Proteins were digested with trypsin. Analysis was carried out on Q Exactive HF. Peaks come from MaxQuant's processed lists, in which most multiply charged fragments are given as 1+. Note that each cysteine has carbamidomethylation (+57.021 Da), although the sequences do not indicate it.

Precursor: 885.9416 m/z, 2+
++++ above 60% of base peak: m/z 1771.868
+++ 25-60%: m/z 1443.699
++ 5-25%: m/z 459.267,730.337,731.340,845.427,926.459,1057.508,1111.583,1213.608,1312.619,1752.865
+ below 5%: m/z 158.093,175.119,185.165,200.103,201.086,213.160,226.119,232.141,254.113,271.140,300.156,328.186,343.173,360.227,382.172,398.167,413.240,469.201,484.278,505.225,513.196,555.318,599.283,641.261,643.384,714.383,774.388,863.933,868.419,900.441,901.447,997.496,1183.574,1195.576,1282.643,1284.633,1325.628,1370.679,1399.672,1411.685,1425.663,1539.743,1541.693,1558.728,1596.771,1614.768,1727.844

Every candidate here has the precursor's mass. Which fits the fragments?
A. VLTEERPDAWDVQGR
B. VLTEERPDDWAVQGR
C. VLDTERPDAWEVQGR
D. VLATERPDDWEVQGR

It's C: VLDTERPDAWEVQGR. The b and y ions that match come to 9 for A, 9 for B, 19 for C and 12 for D.

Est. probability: 0.99
Peak assignments: 1443.699 -> y12 | 845.427 -> y7 | 926.459 -> b8 | 1057.508 -> y9 | 1213.608 -> y10 | 1312.619 -> b11 | 459.267 -> y4 | 714.383 -> b6 | 175.119 -> y1 | 1411.685 -> b12 | 1558.728 -> y13 | 1541.693 -> y13-NH3 | 185.165 -> a2 | 1596.771 -> b14 | 1183.574 -> b10 | 774.388 -> y6 | 213.160 -> b2 | 328.186 -> b3 | 997.496 -> b9 | 1539.743 -> b13 | 232.141 -> y2 | 343.173 -> y3-NH3 | 158.093 -> y1-NH3 | 1325.628 -> y11-NH3